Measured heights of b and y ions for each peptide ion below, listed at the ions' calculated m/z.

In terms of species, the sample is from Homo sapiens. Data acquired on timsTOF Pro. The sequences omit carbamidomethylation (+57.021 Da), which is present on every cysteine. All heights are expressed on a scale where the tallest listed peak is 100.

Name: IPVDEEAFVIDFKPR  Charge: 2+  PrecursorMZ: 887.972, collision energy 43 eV
425.239 66 = b4
547.335 100 = y4
662.362 98 = y5
775.446 56 = y6
874.515 84 = y7
1021.583 78 = y8
1221.663 22 = y10

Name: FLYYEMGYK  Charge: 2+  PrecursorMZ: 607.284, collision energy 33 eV
261.160 48 = b2
367.198 43 = y3
498.238 100 = y4
627.281 39 = y5
716.329 67 = b5
790.344 92 = y6
953.407 94 = y7
1066.491 17 = y8

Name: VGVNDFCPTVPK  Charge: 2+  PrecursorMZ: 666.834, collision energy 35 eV
370.208 70 = b4
485.235 65 = b5
541.334 60 = y5
632.304 40 = b6
701.365 100 = y6
792.334 28 = b7
848.433 67 = y7
963.460 42 = y8
990.435 52 = b9
1077.503 92 = y9
1089.503 33 = b10
1176.572 29 = y10
1233.593 12 = y11

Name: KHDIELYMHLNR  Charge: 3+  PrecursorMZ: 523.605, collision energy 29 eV
312.161 42 = b5(2+)
335.676 53 = y5(2+)
381.188 49 = b3
402.246 31 = y3
417.208 47 = y6(2+)
494.272 45 = b4
538.271 81 = y8(2+)
539.305 100 = y4
623.315 39 = b5
670.345 22 = y5
697.848 51 = b11(2+)
736.399 14 = b6
833.409 25 = y6
899.462 9 = b7
946.493 54 = y7
1030.503 28 = b8
1075.535 40 = y8

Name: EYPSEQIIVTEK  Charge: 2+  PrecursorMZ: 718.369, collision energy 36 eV
293.113 50 = b2
377.203 96 = y3
476.271 60 = y4
477.198 53 = b4
589.356 100 = y5
702.440 46 = y6
830.498 35 = y7
847.383 15 = b7
959.541 39 = y8
1046.573 32 = y9
1143.626 37 = y10

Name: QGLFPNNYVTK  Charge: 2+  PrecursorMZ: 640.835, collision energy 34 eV
299.171 70 = b3
347.229 43 = y3
446.240 52 = b4
624.335 33 = y5
738.378 31 = y6
835.431 100 = y7
982.499 32 = y8
1152.605 41 = y10

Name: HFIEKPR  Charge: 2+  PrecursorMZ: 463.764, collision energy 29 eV
272.172 39 = y2
400.267 45 = y3
529.309 23 = y4
642.393 51 = y5
655.356 65 = b5
789.462 100 = y6